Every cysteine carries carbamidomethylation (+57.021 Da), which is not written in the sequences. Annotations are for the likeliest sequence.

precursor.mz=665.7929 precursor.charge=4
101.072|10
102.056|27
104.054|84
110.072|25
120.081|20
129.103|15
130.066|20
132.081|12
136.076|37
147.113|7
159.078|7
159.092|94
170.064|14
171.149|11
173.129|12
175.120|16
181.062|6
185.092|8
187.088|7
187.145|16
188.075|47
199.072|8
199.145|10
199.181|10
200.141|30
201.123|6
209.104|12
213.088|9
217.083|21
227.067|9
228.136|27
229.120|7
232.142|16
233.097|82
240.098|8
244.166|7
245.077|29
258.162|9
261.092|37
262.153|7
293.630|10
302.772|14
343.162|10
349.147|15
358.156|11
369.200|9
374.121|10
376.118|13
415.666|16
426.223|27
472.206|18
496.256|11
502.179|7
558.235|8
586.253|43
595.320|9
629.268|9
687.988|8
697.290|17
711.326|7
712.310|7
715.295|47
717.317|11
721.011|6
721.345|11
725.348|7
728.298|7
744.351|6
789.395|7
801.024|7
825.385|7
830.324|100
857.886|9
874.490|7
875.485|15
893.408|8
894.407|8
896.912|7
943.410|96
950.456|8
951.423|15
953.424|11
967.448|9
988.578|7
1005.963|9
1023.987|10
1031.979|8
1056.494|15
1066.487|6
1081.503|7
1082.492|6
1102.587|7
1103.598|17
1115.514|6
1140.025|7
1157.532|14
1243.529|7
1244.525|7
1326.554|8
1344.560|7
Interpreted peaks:
ion	m/z
y1 +R	175.12
y2 +G	232.14
y3 +H	369.20
y4 +G	426.22
y5 +C	586.25
y5^2+	293.63
y6 +E	715.30
y6^2+	358.16
y7 +D	830.32
y7^2+	415.67
y8 +I	943.41
y8^2+	472.21
y9 +I	1056.49
y10 +T	1157.53
y14^2+	857.89
y15^2+ +A	893.41
b2 +ME	261.09
b3 +D	376.12
b21^2+	1243.53
y6-18	697.29
y6-18^2+	349.15
a2	233.10
int ID-28	201.12
int AH	209.10
int ED-28	217.08
int ED-18	227.07
int ID	229.12
int ED	245.08
int EDE	374.12
int DEEQ	502.18
int HQYE	558.24
immonium Q	101.07
immonium E	102.06
immonium M	104.05
immonium H	110.07
immonium Y	136.08
Ranking:
  MEDEEQLAHQYETIIDECGHGR (secure)
Modified residues: only the fixed ones
Chemical formula: C109H166N32O42S2
Calculated mass: 2659.1279 Da
Mass error: +5.5 ppm
Matched intensity: 55%
Protein match: Synaptic vesicle glycoprotein 2B (Sv2b, Q63564)
Location: 85-106
Organism: Rattus norvegicus
Neutral mass: 2659.142 Da
Stretches of unproven order: M1-E2, E4-L7, H9-E12

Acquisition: The study covers Mus musculus and Rattus norvegicus. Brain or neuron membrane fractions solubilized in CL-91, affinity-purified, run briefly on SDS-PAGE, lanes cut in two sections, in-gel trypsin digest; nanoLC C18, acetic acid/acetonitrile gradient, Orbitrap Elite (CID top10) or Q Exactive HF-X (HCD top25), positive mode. Proteolytic enzyme: trypsin. Peptide fragmentation: HCD.